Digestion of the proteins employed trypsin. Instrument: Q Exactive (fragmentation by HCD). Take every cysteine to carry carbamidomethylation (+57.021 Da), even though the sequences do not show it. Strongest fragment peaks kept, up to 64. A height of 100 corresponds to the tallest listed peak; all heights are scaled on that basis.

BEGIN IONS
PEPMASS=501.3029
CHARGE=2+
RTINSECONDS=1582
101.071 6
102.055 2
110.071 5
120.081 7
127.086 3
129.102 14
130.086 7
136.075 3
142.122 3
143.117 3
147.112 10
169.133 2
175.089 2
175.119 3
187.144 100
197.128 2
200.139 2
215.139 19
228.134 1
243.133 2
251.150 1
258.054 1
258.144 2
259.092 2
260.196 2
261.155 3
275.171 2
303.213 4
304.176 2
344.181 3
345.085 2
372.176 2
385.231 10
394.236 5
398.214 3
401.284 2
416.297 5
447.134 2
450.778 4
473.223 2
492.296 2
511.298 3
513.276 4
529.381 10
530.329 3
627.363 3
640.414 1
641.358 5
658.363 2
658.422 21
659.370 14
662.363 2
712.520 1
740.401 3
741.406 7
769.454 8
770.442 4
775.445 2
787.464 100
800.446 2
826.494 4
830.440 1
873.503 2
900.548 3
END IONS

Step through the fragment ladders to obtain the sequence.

Neutral mass 1000.591 Da (precursor m/z 501.3029, 2+).

The y series is read from the C-terminus and starts from water plus a proton (19.018):
y1 175.119: +156.101 = R
y3 401.284: +226.165 = perhaps L/I + L/I
y4 529.381: +128.097 = K
y5 658.422: +129.041 = E
y6 787.464: +129.042 = E
y7 900.548: +113.084 = L/I
Step from the final y ion to the whole peptide (MH+): 101.05 = T

With a proton (1.007) as the starting point, the b ladder from the N-terminus reads:
b2 215.139: +214.132 = a gap that may be L/I + T (this step gives no order)
b3 344.181: +129.042 = E
b4 473.223: +129.042 = E

Result: TLEEK(226.165 Da)R, incomplete where a mass is shown. L = Leu or Ile.

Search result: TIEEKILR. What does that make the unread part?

226.165: IL, 226.168 by calculation
The whole peptide comes to 1000.592 Da, against 1000.591 measured.

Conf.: very strong
What each peak is: 102.055 imm(E), 175.119 y1, 187.144 a2, 197.128 b2-H2O, 215.139 b2, 243.133 internal IE, 258.144 internal EK, 259.092 internal EE, 344.181 b3, 372.176 internal IEE, 385.231 y6-H2O^2, 394.236 y6^2, 401.284 y3, 450.778 y7^2, 473.223 b4, 492.296 precursor-H2O^2, 529.381 y4, 640.414 y5-H2O, 658.422 y5, 769.454 y6-H2O, 770.442 y6-NH3, 787.464 y6, 900.548 y7